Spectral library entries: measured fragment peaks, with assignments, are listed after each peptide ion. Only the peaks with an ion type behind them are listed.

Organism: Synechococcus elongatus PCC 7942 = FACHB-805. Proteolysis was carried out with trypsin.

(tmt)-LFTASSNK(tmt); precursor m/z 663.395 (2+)
230.170 100 whole tag
315.259 20 a1
343.254 33 b1
376.276 11 y1
462.328 6 a2
490.322 22 b2
577.351 9 y3
591.370 13 b3
654.390 6 prec-18^2+
735.420 13 y5
749.439 8 b5
818.460 4 b6-18
836.468 20 b6
983.536 24 y7
Certainty: 99%

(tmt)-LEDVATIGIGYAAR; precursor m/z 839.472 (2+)
112.087 7 Imm-R-17
136.076 25 Imm-Y
158.093 10 y1-17
175.119 51 y1
230.171 100 whole tag
315.260 12 a1
343.255 14 b1
472.297 7 b2
587.324 22 b3
686.396 8 b4
757.428 7 b5
858.477 7 b6
992.555 6 y10
1091.621 14 y11
Certainty: 99%